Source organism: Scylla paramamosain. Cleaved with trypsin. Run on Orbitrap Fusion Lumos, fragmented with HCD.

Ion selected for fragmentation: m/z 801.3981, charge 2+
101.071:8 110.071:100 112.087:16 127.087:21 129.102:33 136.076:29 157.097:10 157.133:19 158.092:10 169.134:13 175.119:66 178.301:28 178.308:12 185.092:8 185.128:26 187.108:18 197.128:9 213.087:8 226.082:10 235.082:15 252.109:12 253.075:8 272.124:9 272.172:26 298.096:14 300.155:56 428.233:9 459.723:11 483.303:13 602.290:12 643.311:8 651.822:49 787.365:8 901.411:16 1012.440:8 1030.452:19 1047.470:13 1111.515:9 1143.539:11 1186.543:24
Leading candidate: LADVGVENTEENRR
Assignment confidence: 0.90
Not ruled out: nothing close
Calculated monoisotopic mass: 1600.7805 Da
Precursor error: +0.7 ppm
Share of listed intensity explained: 50%
Bond coverage: 5 of 13
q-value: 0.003
Labelled peaks: 112.09 imm R-17, 129.10 VG-28 internal, 157.10 VG internal, 157.13 a2, 158.09 y1-17, 175.12 y1, 185.13 b2, 272.12 DVG internal, 300.16 b3, 428.23 y3-17, 459.72 y7^2+, 602.29 y10^2+, 643.31 y11-17^2+, 651.82 y11^2+, 787.37 y6-17, 901.41 y7-17, 1030.45 y8-17, 1186.54 y10-17